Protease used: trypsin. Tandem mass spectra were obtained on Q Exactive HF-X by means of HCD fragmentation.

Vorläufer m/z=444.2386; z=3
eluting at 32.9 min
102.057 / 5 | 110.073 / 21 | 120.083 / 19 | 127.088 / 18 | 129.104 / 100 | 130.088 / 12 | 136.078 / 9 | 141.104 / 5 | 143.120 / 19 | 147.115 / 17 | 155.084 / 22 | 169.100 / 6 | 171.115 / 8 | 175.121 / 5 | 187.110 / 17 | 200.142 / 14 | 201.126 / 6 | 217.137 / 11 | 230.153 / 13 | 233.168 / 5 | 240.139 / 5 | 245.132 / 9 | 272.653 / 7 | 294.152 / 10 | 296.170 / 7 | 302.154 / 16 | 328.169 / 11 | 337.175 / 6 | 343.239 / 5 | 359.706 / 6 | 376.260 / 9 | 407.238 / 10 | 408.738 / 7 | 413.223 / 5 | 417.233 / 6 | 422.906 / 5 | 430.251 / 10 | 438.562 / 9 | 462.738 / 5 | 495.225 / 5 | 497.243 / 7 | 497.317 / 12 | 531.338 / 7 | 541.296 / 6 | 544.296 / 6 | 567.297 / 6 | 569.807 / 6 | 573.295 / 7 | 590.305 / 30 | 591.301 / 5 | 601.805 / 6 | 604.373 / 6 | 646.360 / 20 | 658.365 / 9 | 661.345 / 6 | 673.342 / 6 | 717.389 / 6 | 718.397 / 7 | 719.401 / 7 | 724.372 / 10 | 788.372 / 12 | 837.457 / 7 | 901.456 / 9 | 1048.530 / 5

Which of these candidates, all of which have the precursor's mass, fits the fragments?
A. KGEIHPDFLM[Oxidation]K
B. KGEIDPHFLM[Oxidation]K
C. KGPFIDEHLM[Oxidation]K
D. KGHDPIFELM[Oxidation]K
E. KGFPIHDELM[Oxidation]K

C, KGPFIDEHLM[Oxidation]K.

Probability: 0.99
Fragment annotation: 102.057 [imm(E)] | 110.073 [imm(H)] | 120.083 [imm(F)] | 129.104 [y1-H2O] | 130.088 [y1-NH3] | 147.115 [y1] | 169.100 [b2-NH3] | 230.153 [y2-CH4SO] | 272.653 [y4 2+] | 294.152 [y2] | 302.154 [internal GPF] | 328.169 [y5-H2O 2+] | 337.175 [y5 2+] | 343.239 [y3-CH4SO] | 407.238 [y3] | 413.223 [b4-NH3] | 422.906 [parent-CH4SO 3+] | 430.251 [b4] | 438.562 [parent-NH3 3+] | 462.738 [b8 2+] | 495.225 [internal IDEH] | 541.296 [y9-CH4SO 2+] | 544.296 [y4] | 569.807 [y10-CH4SO 2+] | 573.295 [y9 2+] | 601.805 [y10 2+] | 658.365 [b6] | 673.342 [y5] | 724.372 [y6-CH4SO] | 788.372 [y6] | 837.457 [y7-CH4SO] | 901.456 [y7] | 1048.530 [y8]